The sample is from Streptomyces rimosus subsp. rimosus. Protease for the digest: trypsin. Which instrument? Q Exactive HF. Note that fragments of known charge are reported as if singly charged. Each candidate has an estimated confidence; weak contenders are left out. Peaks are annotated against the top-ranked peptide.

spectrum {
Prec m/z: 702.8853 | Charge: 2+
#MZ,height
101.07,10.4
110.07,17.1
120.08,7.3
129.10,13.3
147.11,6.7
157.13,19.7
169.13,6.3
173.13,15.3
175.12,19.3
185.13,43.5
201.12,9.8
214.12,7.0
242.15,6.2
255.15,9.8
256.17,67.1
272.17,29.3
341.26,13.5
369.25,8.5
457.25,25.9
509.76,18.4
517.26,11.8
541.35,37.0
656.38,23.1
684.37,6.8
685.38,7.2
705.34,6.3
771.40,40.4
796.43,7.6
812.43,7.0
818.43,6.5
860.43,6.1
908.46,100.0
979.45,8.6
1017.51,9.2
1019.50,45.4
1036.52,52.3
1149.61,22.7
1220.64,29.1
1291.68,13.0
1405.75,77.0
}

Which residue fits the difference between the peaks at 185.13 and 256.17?
The two peaks differ by 71.04; this matches alanine (A), residue mass 71.04.

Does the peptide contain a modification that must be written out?
No, none to report.

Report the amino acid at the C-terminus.
Residue: arginine (R).

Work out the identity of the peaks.
175.12	y1 +R
272.17	y2 +P
541.35	y5 +GLV
656.38	y6 +D
771.40	y7 +D
908.46	y8 +H
1036.52	y9 +Q
1149.61	y10 +I
1220.64	y11 +A
1291.68	y12 +A
185.13	b2 +LA
256.17	b3 +A
369.25	b4 +I
255.15	y2-NH3
1019.50	y9-NH3
509.76	y9-H2O++
1017.51	b10-NH3
157.13	a2
341.26	a4
242.15	internal IQ
101.07	imm. Q
110.07	imm. H

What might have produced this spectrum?
LAAIQHDDGLVPR
Reliability: 99%